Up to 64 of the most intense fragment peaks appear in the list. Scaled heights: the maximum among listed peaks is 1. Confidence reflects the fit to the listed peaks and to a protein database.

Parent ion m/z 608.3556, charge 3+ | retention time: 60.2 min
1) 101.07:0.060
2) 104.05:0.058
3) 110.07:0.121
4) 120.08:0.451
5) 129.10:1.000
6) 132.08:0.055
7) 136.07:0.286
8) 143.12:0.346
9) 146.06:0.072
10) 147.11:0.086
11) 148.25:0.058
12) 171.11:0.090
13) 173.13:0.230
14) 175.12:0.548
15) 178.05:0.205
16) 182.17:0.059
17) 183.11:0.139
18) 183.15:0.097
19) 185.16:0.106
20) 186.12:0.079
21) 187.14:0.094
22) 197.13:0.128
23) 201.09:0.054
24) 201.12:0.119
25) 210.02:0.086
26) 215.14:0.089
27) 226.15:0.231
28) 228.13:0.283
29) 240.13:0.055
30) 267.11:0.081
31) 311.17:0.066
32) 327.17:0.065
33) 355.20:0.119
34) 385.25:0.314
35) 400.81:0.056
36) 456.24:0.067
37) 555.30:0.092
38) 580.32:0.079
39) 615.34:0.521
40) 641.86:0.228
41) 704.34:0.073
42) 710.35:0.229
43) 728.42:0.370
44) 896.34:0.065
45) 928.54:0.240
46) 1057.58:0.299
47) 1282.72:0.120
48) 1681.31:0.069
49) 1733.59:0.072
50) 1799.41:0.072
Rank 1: AGVITVPKETVLTEPIR 99%
Modified residues: none
Calculated mass: 1822.0564 Da
Error: -6.3 ppm
Share of listed intensity explained: 38%
Cleavages seen: 8 of 16
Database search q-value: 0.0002
Protein: SUF system FeS cluster assembly SufBD core domain-containing protein (SCO1924, Q9XAD2)
Taxon: Streptomyces coelicolor
Observed mass: 1822.045 Da
Annotation: a2 at 101.07, y1 at 175.12, b3 at 228.13, int PKE at 355.20, y3 at 385.25, int PKET at 456.24, int PKETV at 555.30, y5 at 615.34, y11++ at 641.86, y6 at 728.42, y8 at 928.54, y9 at 1057.58, y11 at 1282.72

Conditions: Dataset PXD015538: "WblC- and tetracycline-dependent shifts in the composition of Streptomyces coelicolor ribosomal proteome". The sample under study is from Streptomyces coelicolor A3(2). Conditions of this sample: strain: A3(2); material: 70S ribosome fraction; genotype: wild type; treatment: untreated. Proteins were proteolysed with trypsin. For these measurements the instrument was Q Exactive and fragmentation was done by HCD.